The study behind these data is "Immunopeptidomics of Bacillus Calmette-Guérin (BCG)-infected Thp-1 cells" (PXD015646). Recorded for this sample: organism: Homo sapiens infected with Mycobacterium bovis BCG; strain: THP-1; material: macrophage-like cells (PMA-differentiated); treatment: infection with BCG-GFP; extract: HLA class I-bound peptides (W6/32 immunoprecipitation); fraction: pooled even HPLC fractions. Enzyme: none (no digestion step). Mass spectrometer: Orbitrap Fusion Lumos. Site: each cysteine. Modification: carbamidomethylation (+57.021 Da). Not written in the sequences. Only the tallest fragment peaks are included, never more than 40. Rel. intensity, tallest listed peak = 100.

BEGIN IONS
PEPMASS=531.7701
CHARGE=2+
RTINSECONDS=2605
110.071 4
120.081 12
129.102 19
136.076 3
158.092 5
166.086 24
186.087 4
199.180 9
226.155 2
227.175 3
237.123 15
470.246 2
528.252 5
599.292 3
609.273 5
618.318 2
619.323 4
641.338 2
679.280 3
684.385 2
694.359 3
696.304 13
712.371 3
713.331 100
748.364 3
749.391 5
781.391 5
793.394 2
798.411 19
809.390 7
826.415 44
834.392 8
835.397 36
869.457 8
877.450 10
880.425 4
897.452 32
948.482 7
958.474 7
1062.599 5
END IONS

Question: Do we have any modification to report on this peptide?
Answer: Modifications to report: none.

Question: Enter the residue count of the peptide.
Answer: 9 residues in total.

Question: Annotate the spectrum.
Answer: 166.086 [y(1) +F], 237.123 [y(2) +A], 749.391 [y(6)], 877.450 [y(7) +Q], 948.482 [y(8) +A], 186.087 [b(2) +NA], 470.246 [b(4) +QR], 713.331 [b(6) +QD], 826.415 [b(7) +I], 897.452 [b(8) +A], 696.304 [b(6)-NH3], 809.390 [b(7)-NH3], 880.425 [b(8)-NH3], 158.092 [a(2)], 869.457 [a(8)], 528.252 [QRQD internal], 120.081 [Imm-F]

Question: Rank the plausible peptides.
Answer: NAQRQDIAF
Confidence: 0.99
Other candidates: none

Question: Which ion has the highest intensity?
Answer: m/z 713.331 is assigned as b(6), that is, the first 6 residues (NAQRQD), charge 1+.

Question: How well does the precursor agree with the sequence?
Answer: Compared with the calculated m/z (531.7700), the error amounts to +0.2 ppm.